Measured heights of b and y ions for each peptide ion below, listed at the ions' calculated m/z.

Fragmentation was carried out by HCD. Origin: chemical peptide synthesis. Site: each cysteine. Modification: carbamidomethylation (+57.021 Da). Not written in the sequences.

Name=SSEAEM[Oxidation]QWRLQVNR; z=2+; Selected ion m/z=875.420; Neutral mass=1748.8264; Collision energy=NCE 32
n peak_mz Relative ion
1 175.071 15 b2
2 175.119 100 y1
3 289.162 26 y2
4 304.114 22 b3
5 375.151 32 b4
6 388.230 28 y3
7 504.194 32 b5
8 516.289 29 y4
9 550.310 22 y8^2+
10 623.827 31 y9^2+
11 629.373 48 y5
12 681.809 15 b11^2+
13 723.867 62 y11^2+
14 1461.679 15 b12
END

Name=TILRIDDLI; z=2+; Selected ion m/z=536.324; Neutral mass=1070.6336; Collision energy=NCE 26
n peak_mz Relative ion
1 132.102 46 y1
2 215.139 20 b2
3 245.186 8 y2
4 414.235 15 b7^2+
5 470.777 6 b8^2+
6 484.324 3 b4
7 597.408 3 b5
8 712.435 7 b6
9 744.425 6 y6
10 827.462 88 b7
11 857.509 55 y7
12 940.546 100 b8
13 970.593 2 y8
END

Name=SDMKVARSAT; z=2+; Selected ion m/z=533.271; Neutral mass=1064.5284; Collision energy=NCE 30
n peak_mz Relative ion
1 120.066 11 y1
2 203.066 16 b2
3 334.107 6 b3
4 366.722 26 y7^2+
5 394.708 6 b7^2+
6 432.242 100 y8^2+
7 434.236 7 y4
8 438.224 5 b8^2+
9 462.202 6 b4
10 473.742 23 b9^2+
11 489.755 15 y9^2+
12 505.273 57 y5
13 561.270 14 b5
14 604.341 100 y6
15 632.307 5 b6
16 732.436 35 y7
17 863.477 10 y8
18 946.477 4 b9
END

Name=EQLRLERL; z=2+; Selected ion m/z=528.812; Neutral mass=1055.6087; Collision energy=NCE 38
n peak_mz Relative ion
1 132.102 28 y1
2 258.108 41 b2
3 288.203 43 y2
4 343.719 10 y5^2+
5 417.246 61 y3
6 463.264 100 b7^2+
7 527.294 24 b4
8 530.330 59 y4
9 640.378 14 b5
10 769.420 48 b6
END

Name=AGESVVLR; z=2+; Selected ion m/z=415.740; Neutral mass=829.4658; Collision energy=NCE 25
n peak_mz Relative ion
1 129.066 32 b2
2 175.119 13 y1
3 243.674 2 y4^2+
4 258.108 17 b3
5 287.190 2 y5^2+
6 288.203 27 y2
7 345.140 6 b4
8 351.711 2 y6^2+
9 387.271 59 y3
10 444.209 2 b5
11 486.340 34 y4
12 573.372 100 y5
13 702.414 26 y6
14 759.436 31 y7
END

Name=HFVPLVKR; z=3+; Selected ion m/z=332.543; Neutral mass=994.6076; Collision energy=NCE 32
n peak_mz Relative ion
1 175.119 59 y1
2 201.645 3 y3^2+
3 285.135 57 b2
4 303.214 45 y2
5 306.713 14 y5^2+
6 384.203 100 b3
7 402.282 71 y3
8 481.256 4 b4
9 515.366 31 y4
10 594.340 4 b5
11 612.419 21 y5
END

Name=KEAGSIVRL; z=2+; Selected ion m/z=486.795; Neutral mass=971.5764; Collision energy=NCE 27
n peak_mz Relative ion
1 258.145 7 b2
2 288.203 2 y2
3 329.182 6 b3
4 386.203 1 b4
5 387.271 4 y3
6 421.248 5 b8^2+
7 473.235 1 b5
8 500.355 5 y4
9 586.320 2 b6
10 587.388 5 y5
11 644.409 25 y6
12 685.388 2 b7
13 715.446 100 y7
14 844.489 88 y8
END

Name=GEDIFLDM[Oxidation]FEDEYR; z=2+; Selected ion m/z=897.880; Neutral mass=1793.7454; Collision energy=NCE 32
n peak_mz Relative ion
1 175.119 12 y1
2 187.071 26 b2
3 302.098 100 b3
4 338.182 21 y2
5 415.182 16 b4
6 467.225 20 y3
7 562.251 10 b5
8 582.252 15 y4
9 617.258 1 y9^2+
10 675.335 2 b6
11 690.792 2 y10^2+
12 711.294 12 y5
13 858.363 20 y6
14 1005.398 17 y7
15 1120.425 32 y8
16 1233.509 24 y9
17 1380.578 23 y10
END